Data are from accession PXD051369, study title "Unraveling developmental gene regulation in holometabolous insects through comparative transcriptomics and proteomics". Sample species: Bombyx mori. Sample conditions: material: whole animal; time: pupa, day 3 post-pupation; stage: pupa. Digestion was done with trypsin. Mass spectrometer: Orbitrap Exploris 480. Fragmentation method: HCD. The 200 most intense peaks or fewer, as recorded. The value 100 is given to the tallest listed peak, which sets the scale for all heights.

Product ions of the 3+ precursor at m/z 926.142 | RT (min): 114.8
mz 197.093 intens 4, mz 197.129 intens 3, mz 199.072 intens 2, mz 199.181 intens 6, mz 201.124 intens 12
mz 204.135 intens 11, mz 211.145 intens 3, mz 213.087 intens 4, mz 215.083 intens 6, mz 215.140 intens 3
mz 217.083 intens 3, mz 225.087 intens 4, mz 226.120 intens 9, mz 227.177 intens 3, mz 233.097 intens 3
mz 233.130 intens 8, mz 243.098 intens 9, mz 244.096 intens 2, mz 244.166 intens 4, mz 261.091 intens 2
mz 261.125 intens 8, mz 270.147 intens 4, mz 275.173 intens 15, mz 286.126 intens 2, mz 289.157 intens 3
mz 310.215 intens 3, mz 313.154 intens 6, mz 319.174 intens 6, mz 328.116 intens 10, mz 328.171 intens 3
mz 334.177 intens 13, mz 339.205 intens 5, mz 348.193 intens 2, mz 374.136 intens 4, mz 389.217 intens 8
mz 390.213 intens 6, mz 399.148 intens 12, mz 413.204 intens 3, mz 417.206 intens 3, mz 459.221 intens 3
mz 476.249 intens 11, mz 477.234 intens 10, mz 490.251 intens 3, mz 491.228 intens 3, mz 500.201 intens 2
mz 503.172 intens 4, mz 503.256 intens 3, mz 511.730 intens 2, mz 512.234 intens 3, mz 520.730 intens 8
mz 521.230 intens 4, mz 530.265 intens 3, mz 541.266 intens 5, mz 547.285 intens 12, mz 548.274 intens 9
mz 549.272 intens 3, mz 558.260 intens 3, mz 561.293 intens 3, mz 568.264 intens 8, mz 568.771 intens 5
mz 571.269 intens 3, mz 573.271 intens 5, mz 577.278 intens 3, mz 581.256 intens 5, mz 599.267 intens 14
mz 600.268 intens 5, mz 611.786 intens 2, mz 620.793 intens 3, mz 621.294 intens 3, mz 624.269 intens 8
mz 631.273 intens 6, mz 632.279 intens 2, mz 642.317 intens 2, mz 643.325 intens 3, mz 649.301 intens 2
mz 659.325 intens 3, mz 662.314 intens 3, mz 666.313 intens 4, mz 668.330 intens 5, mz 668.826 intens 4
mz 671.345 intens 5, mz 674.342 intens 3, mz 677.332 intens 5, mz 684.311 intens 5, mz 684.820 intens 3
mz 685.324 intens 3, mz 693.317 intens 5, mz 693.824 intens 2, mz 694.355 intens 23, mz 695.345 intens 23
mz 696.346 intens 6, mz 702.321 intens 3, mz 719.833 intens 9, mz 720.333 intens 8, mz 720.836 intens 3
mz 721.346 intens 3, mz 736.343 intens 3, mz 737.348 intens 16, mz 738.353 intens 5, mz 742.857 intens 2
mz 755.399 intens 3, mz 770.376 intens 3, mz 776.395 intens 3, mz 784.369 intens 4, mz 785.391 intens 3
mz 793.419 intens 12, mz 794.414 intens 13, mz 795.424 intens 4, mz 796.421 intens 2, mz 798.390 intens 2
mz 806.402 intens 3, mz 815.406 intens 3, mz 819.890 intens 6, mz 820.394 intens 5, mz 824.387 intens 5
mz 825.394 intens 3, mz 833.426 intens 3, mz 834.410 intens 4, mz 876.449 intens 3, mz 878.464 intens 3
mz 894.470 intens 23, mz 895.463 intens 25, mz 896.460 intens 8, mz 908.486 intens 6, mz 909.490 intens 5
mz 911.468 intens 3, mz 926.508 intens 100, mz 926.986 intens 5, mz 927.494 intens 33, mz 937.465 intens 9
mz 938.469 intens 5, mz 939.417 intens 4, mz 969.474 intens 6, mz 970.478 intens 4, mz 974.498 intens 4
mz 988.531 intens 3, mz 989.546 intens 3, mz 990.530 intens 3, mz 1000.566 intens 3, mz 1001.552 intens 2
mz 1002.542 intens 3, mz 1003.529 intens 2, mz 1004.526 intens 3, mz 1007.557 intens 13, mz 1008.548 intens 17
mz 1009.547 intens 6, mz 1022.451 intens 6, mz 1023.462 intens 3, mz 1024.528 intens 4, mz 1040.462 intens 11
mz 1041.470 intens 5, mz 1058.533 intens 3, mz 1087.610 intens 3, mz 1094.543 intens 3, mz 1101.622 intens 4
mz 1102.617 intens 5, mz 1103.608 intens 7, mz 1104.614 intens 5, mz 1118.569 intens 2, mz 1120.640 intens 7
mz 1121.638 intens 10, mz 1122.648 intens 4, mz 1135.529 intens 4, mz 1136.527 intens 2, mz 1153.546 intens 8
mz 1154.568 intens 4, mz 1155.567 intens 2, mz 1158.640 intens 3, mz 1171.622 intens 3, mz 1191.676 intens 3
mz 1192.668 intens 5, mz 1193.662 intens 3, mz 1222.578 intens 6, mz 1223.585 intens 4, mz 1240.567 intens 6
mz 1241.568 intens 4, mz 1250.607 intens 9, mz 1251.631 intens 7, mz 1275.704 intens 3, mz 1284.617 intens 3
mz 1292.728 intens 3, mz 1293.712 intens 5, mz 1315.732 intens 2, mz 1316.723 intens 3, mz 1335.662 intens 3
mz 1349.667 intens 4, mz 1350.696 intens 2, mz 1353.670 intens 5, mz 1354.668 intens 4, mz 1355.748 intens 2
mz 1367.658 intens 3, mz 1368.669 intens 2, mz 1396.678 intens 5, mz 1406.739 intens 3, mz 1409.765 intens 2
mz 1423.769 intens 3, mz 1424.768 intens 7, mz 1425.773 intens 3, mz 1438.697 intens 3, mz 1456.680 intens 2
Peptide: VTPDDAPQISDTIMTALLTVFASNAGK (99%)
Theoretical neutral mass: 2775.4001 Da
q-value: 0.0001
Measured neutral mass: 2775.404 Da
Peak assignments:
m/z 201.124: b2
m/z 204.135: y2
m/z 275.173: y3
m/z 328.116: internal-PDD
m/z 339.205: internal-PQI
m/z 348.193: internal-TVF
m/z 389.217: y4
m/z 413.204: b4
m/z 459.221: y5-17
m/z 476.249: y5
m/z 541.266: internal-PQISD
m/z 547.285: y6
m/z 581.256: b6-18
m/z 599.267: b6
m/z 600.268: b6 M+1
m/z 677.332: y7-17
m/z 694.355: y7
m/z 776.395: y8-17
m/z 793.419: y8
m/z 824.387: b8
m/z 825.394: b8 M+1
m/z 894.470: y9
m/z 911.468: y18-18^2
m/z 937.465: b9
m/z 938.469: b9 M+1
m/z 989.546: y10-18
m/z 990.530: y10-17
m/z 1007.557: y10
m/z 1103.608: y11-17
m/z 1104.614: y11-17 M+1
m/z 1120.640: y11
m/z 1121.638: y11 M+1
m/z 1122.648: y11 M+2
m/z 1191.676: y12
m/z 1240.567: b12
m/z 1241.568: b12 M+1
m/z 1275.704: y13-17
m/z 1292.728: y13
m/z 1353.670: b13
m/z 1354.668: b13 M+1
m/z 1406.739: y14-17
m/z 1423.769: y14